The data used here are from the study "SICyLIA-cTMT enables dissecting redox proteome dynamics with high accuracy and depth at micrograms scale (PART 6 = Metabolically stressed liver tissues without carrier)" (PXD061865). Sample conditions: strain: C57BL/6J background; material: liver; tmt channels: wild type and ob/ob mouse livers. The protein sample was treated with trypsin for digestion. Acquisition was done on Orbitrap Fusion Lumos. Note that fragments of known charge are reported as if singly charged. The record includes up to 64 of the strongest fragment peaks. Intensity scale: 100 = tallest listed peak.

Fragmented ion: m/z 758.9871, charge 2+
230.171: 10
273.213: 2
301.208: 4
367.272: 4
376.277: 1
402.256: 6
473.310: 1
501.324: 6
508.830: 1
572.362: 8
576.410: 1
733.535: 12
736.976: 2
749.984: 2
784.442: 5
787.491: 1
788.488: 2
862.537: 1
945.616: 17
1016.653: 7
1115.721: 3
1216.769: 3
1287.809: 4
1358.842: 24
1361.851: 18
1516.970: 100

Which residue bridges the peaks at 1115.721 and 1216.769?
Observed 101.048, residue mass 101.048, matched to threonine (T).

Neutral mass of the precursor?
1515.960 Da, calculated as (m/z − 1.00728) × 2.

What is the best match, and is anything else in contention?
(+229.16)-ATVAPDK(+229.16)K(+229.16)
Certainty: high

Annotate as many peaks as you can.
230.171 (tag ion), 273.213 (a1), 301.208 (b1), 376.277 (y1), 402.256 (b2), 473.310 (y4++), 501.324 (b3), 508.830 (y5++), 572.362 (b4), 733.535 (y2), 749.984 (precursor-H2O++), 784.442 (b6), 945.616 (y4), 1016.653 (y5), 1115.721 (y6), 1216.769 (y7), 1516.970 (precursor)

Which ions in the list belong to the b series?
b1, b2, b3, b4 and b6.

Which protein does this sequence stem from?
Bifunctional glutamate/proline--tRNA ligase (Eprs1, Q8CGC7), residues 174 to 181.